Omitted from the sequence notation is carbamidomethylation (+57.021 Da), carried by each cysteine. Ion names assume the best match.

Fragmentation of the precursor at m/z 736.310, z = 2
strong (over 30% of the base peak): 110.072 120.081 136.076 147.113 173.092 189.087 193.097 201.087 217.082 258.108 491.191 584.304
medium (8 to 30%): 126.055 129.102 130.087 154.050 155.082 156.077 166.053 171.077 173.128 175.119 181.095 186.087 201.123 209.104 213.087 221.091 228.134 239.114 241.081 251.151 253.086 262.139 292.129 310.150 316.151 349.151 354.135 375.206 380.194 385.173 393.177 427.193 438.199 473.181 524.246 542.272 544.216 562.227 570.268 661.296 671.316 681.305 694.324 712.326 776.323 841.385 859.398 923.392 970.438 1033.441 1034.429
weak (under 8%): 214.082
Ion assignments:
  110.072 immonium H
  120.081 immonium F
  136.076 immonium Y
  166.053 y1
  173.092 a2
  189.087 y2-CH4SO
  193.097 GY-CO internal
  201.087 b2
  209.104 AH internal
  221.091 GY internal
  239.114 HT internal
  253.086 y2
  258.108 b3
  292.129 YQ internal
  310.150 AHT internal
  349.151 GYQ internal
  354.135 y3
  427.193 y4-CH4SO
  473.181 y4-H2O
  491.191 y4
  544.216 y5-H2O
  562.227 y5
  661.296 y6
  712.326 y7-CH4SO
  776.323 y7
  859.398 y8-CH4SO
  923.392 y8
  1033.441 y9-H2O
  1034.429 y9-NH3
Match: AEGYQFDVAHTSM(ox)
Certainty: 0.99
Lower-ranked matches: none found
Matched intensity: 60%; Cleavages seen: 10 of 12; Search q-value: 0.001; Measured neutral mass: 1470.605 Da; Specificity: one end was not made by the enzyme; Order not fixed by the main ion series: A1-E2, Y4-Q5

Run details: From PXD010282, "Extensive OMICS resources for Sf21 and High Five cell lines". Species in the dataset: Spodoptera frugiperda and Trichoplusia ni. Conditions of this sample: strain: Sf21; material: cells; extract: tryptic peptides, high pH reversed-phase prefractionated; method: MaxQuant Andromeda peak list, HCD FTMS. Protein digestion was performed with trypsin. Fragment peaks have been charge-reduced to 1+ wherever their charge could be determined.